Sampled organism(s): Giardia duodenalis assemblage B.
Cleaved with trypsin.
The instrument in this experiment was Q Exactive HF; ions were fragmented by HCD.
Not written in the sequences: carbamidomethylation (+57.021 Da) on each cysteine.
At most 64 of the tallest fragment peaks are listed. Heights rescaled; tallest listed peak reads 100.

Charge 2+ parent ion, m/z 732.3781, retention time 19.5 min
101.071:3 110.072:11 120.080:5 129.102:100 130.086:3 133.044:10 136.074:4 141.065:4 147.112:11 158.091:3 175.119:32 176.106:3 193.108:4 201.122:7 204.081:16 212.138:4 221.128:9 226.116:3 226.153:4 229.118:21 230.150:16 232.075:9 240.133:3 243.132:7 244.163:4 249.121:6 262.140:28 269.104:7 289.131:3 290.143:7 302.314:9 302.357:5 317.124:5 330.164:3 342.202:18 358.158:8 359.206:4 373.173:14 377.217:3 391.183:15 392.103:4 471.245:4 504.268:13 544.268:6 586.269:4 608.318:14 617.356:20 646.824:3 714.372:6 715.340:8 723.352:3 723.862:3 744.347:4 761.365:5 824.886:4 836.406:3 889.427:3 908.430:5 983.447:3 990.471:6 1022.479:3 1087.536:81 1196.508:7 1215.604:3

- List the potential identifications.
  FTKPTQTQIEDR
Certainty: 99%
Alternative assignments: none found

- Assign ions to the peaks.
  101.07: imm(Q); 120.08: imm(F); 158.09: y1-NH3; 175.12: y1; 221.13: a2; 249.12: b2; 290.14: y2; 358.16: internal IED; 359.21: b3-H2O; 377.22: b3; 544.27: y9 2+; 608.32: y10 2+; 723.86: p-NH3 2+; 744.35: y6-NH3; 761.37: y6; 889.43: y7; 990.47: y8; 1087.54: y9; 1215.60: y10

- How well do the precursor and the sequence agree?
  The calculated m/z equals 732.3781; accordingly, the error equals 0.0 ppm.

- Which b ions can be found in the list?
  b2 and b3.

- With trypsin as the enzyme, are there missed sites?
  None.

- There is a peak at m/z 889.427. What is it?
  The ion observed at m/z 889.427 is y7. It represents the last 7 residues (QTQIEDR), charge 1+.